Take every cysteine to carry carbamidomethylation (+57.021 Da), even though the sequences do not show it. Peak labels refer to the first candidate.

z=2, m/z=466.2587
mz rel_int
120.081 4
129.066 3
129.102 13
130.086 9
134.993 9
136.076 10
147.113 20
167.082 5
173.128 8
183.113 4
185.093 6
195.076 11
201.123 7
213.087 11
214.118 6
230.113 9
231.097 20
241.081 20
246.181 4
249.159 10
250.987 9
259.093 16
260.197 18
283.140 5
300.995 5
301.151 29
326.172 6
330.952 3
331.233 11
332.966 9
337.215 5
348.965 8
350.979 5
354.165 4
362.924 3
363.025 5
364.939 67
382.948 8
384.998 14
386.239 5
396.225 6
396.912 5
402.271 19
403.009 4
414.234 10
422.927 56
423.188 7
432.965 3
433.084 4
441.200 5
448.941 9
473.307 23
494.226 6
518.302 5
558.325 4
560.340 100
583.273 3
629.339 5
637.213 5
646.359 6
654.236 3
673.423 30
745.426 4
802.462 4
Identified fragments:
y1-18 129.102
y1-17 130.086
y1 147.113
internal IS-28 173.128
internal IS-18 183.113
internal IS 201.123
internal AAA 214.118
internal SAA 230.113
a2 231.097
b2-18 241.081
b2 259.093
y2 260.197
internal SAAA 301.151
y3 331.233
y7(2+) 337.215
b3-18 354.165
y4 402.271
b4-18 441.200
y5 473.307
y6 560.340
b6-18 583.273
y7 673.423
y8 802.462
Peptide candidates:
* EEISAAAIK [98%]
Mods: none; Intensity explained: 51%

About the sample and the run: The sample comes from Homo sapiens. Tandem mass spectra were obtained by HCD.